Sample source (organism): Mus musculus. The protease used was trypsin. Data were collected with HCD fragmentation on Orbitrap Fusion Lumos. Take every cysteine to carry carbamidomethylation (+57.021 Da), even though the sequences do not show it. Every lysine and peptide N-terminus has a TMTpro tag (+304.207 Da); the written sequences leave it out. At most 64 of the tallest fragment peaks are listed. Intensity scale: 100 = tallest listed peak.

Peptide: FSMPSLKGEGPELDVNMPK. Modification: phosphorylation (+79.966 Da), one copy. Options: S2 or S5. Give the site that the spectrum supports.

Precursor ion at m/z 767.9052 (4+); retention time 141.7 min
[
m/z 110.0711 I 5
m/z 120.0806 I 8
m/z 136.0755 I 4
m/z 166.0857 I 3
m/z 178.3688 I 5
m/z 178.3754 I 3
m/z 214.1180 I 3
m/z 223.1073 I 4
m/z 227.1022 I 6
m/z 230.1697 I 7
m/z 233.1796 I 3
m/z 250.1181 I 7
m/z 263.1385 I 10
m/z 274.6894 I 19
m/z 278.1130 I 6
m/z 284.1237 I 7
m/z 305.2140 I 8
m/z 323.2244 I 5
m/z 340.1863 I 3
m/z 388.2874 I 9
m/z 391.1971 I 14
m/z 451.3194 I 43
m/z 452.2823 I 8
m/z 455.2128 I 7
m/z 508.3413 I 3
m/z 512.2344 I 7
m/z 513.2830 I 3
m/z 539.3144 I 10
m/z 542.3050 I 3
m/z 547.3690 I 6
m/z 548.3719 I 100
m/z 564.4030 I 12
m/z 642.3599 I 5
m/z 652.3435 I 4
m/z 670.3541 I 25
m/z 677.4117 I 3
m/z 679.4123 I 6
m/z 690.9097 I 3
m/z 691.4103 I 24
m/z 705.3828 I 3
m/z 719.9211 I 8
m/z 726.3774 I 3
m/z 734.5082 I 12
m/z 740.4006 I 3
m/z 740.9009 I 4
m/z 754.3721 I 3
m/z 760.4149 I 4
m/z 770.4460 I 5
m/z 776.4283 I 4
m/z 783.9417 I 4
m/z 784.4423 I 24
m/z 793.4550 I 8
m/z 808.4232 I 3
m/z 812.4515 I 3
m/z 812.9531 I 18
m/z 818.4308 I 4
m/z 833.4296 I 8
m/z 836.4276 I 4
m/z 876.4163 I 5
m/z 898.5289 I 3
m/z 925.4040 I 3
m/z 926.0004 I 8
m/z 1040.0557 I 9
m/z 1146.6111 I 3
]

S5, not S2, is consistent with b2 at 539.3144 and b3 at 670.3541. FSMPS[Phospho]LKGEGPELDVNMPK, modified at S5.

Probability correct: 99%
Explained peaks: 451.3194 y1, 548.3719 y2, 274.6894 y2++, 679.4123 y3, 793.4550 y4, 452.2823 b1, 539.3144 b2, 670.3541 b3, 740.4006 b7++, 833.4296 b9++, 776.4283 y4-NH3, 652.3435 b3-H2O, 836.4276 b5-H3PO4, 691.4103 b7-H3PO4++, 719.9211 b8-H3PO4++, 784.4423 b9-H3PO4++, 812.9531 b10-H3PO4++, 926.0004 b12-H3PO4++, 1040.0557 b14-H3PO4++, 1146.6111 b16-H3PO4++, 642.3599 a3, 214.1180 internal VN, 227.1022 internal PE, 284.1237 internal EGP, 340.1863 internal PEL, 455.2128 internal PELD, 120.0806 imm(F), 305.2140 intact tag, 740.9009 b7++ isotope